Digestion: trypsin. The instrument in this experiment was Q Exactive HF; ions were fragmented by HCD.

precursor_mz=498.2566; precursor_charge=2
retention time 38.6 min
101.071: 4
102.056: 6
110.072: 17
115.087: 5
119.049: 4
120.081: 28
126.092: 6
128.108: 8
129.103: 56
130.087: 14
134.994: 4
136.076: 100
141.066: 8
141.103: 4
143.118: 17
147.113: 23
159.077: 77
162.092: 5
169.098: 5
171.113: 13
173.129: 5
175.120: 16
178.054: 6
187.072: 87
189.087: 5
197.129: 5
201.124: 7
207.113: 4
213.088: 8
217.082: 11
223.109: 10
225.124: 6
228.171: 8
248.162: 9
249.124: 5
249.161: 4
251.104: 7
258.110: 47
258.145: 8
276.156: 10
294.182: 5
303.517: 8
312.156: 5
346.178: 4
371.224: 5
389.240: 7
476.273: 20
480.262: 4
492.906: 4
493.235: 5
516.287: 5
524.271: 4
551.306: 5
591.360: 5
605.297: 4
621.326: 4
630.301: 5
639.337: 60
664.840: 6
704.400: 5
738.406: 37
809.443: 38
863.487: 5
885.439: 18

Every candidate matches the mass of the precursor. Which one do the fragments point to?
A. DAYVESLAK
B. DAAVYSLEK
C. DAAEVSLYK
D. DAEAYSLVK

Option B. Totals of matched b and y ions: 3 for A, 9 for B, 5 for C and 3 for D.

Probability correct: 0.99
Identified fragments: imm(E) 102.056, y1-H2O+ 129.103, y1-NH3+ 130.087, imm(Y) 136.076, int AV-CO 143.118, y1+ 147.113, a2+ 159.077, int AV 171.113, int SL-CO 173.129, b2+ 187.072, int SL 201.124, int YS-CO 223.109, int YS 251.104, b3+ 258.110, y2-H2O+ 258.145, y2+ 276.156, y3+ 389.240, y4+ 476.273, int YSLE 493.235, y5-H2O+ 621.326, y5+ 639.337, y6+ 738.406, y7+ 809.443